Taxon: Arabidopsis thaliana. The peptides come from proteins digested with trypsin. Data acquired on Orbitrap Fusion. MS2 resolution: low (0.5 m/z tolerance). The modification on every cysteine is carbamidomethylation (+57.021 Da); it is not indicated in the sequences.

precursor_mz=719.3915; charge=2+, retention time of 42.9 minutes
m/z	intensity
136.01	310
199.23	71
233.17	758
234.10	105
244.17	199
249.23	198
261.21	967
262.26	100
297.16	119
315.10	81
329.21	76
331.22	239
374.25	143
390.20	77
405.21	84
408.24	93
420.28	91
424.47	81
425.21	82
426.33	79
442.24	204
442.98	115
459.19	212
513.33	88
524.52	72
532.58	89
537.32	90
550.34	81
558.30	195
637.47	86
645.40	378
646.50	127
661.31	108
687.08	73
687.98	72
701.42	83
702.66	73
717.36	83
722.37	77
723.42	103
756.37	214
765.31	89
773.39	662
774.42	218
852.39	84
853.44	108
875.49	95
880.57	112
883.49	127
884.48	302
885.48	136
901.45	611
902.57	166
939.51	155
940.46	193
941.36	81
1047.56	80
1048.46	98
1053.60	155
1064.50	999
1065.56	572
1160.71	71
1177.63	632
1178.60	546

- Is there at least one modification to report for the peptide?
  No.

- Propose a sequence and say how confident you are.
  FLLYQQSVQSPK (secure)

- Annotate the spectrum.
  imm(Y) = 136.01 | a_2+ = 233.17 | y_2+ = 244.17 | b_2+ = 261.21 | y_3+ = 331.22 | b_3+ = 374.25 | y_4-NH3+ or y_8-H2O++ = 442.24 | y_4+ = 459.19 | b_4+ = 537.32 | y_5+ = 558.30 | y_6+ = 645.40 | y_6+ isotope = 646.50 | y_7-NH3+ = 756.37 | y_7+ = 773.39 | y_7+ isotope = 774.42 | b_7+ = 880.57 | y_8-H2O+ = 883.49 | y_8-NH3+ = 884.48 | y_8-NH3+ isotope = 885.48 | y_8+ = 901.45 | y_8+ isotope = 902.57 | y_9+ = 1064.50 | y_9+ isotope = 1065.56 | y_10-NH3+ = 1160.71 | y_10+ = 1177.63 | y_10+ isotope = 1178.60

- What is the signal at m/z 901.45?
  m/z 901.45 corresponds to y_8+, i.e. the last 8 residues (QQSVQSPK), charge 1+.

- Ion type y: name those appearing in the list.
  y2, y3, y4, y5, y6, y7, y8, y9 and y10.

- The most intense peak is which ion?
  Ion y_9+ is the peak at m/z 1064.50: the last 9 residues (YQQSVQSPK), charge 1+.